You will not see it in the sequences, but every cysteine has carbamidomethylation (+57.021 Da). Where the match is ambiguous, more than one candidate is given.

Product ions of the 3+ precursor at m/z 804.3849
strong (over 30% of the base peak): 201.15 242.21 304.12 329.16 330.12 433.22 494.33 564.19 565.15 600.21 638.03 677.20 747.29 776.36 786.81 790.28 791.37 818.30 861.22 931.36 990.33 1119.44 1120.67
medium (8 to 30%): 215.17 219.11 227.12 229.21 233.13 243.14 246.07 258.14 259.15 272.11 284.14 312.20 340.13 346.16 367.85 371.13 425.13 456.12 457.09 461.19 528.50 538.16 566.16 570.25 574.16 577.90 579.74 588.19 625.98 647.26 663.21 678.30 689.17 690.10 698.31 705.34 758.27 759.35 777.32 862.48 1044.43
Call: TAGCCLIGTASTVEEALLMEER [very strong]
Elemental formula: C98H167N27O37S3
Monoisotopic mass: 2410.1178 Da
Precursor mass error: +6.2 ppm
Intensity explained: 37%
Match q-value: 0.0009
Source protein: Probable nitronate monooxygenase (yrpB, O05413)
Residues: 142-163
Species: Bacillus subtilis
Measured neutral mass: 2410.133 Da
Stretches of unproven order: T1-C5, G8-V13, E21-R22
Annotated peaks: 677.20 (y5) | 564.19 (y4) | 790.28 (y6) | 818.30 (y15(2+)) | 433.22 (y3) | 1119.44 (y9) | 304.12 (y2) | 791.37 (y6 iso1) | 565.15 (y4 iso1) | 861.22 (y7) | 990.33 (y8) | 931.36 (y17(2+)) | 678.30 (y5 iso1) | 758.27 (b7-H2O) | 663.21 (b6) | 588.19 (b12-H2O(2+)) | 647.26 (b13(2+))

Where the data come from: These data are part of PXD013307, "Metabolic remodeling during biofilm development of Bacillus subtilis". This one is from Bacillus subtilis subsp. subtilis NCIB 3610 = ATCC 6051 = DSM 10. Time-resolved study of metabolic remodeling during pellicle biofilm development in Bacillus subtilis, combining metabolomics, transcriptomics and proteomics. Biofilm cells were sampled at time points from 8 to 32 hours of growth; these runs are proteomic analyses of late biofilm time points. Recorded for this sample: strain: NCIB 3610; material: pellicle biofilm cells; time: 32 h. Proteolysis was carried out with trypsin. Fragmented by HCD. Fragment masses are of low resolution, good to about 0.5 m/z.